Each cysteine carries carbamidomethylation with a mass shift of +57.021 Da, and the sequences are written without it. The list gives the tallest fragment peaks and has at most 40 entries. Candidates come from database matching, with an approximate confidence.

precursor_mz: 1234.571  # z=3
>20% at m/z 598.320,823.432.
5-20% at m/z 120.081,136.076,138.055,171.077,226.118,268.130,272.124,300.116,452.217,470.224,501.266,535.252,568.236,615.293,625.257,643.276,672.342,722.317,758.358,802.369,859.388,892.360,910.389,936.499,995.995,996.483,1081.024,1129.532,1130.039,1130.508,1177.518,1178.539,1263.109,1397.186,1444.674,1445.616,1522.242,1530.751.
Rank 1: TGDSGPAGPP(ox)GP(ox)PGP(ox)PGPP(ox)GPPSGGYDFSFLPQPPQEK - 0.35
Measured neutral mass: 3700.691 Da
Fragment ions: F immonium at 120.081 | Y immonium at 136.076 | internal-P(ox)G at 171.077 | internal-PQ at 226.118 | internal-GPP(ox) at 268.130 | internal-PPQE at 452.217 | y4 at 501.266 | internal-PP(ox)GP(ox)PG at 535.252 | b7-H2O at 568.236 | y5 at 598.320 | b8-H2O at 625.257 | b8 at 643.276 | b9-H2O at 722.317 | y7 at 823.432 | b11 at 910.389 | y8 at 936.499 | y18 2+ at 995.995 | y20 2+ at 1081.024 | y21 2+ at 1129.532 | y21 2+ isotope at 1130.039 | b14 at 1177.518 | y24 2+ at 1263.109

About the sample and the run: Source species: Mus musculus. Conditions of this sample: material: extracellular matrix deposited by neonatal dermal fibroblasts; genotype: wild type; extract: decellularized matrix, urea solubilized, deglycosylated, Lys-C/trypsin digest. Digested with trypsin. Recorded on LTQ Orbitrap Velos.